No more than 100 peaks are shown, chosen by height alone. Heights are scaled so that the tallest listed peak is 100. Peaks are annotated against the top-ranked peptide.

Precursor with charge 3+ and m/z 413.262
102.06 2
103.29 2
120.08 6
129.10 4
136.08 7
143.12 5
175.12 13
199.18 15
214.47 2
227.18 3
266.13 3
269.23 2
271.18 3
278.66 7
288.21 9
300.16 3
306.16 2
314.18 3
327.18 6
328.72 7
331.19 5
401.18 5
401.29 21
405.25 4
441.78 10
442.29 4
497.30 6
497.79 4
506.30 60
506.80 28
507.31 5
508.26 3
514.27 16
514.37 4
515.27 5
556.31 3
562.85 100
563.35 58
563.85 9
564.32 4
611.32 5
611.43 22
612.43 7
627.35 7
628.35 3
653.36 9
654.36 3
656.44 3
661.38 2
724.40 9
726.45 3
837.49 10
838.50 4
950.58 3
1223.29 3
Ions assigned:
- 175.12: y1
- 288.21: y2
- 401.29: y3
- 514.37: y4
- 611.43: y5
- 726.45: y6
- 441.78: y7++
- 506.30: y8++
- 562.85: y9++
- 227.18: b2
- 627.35: b5
- 314.18: b5++
- 724.40: b6
- 837.49: b7
- 950.58: b8
- 271.18: y2-NH3
- 497.30: y8-H2O++
- 199.18: a2
- 401.18: ERD internal
- 514.27: LERD internal
- 102.06: imm(E)
- 497.79: y8-H2O++ iso1
- 506.80: y8++ iso1
- 507.31: y8++ iso2
- 515.27: LERD internal iso1
- 563.35: y9++ iso1
- 563.85: y9++ iso2
- 612.43: y5 iso1
- 838.50: b7 iso1
Suggested sequence: ILERDPLILR - very high, 99%
PTMs: none | Molecular formula: C56H100N16O15 | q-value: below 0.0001 | From protein: 3-dehydroquinate synthase (aroB, A0A8S0W3E5) | Location: 210-219

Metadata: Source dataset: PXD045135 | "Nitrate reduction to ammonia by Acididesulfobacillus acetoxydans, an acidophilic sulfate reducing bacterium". The biological material was derived from Acididesulfobacillus acetoxydans. Experimental condition: strain: DSM 29876; material: cells; medium: anoxic basal medium with glycerol and yeast extract; time: mid-exponential phase; treatment: nitrate as electron acceptor (20 mM nitrate). The proteins had been digested by trypsin. Acquisition details: instrument Orbitrap Exploris 480, fragmentation HCD.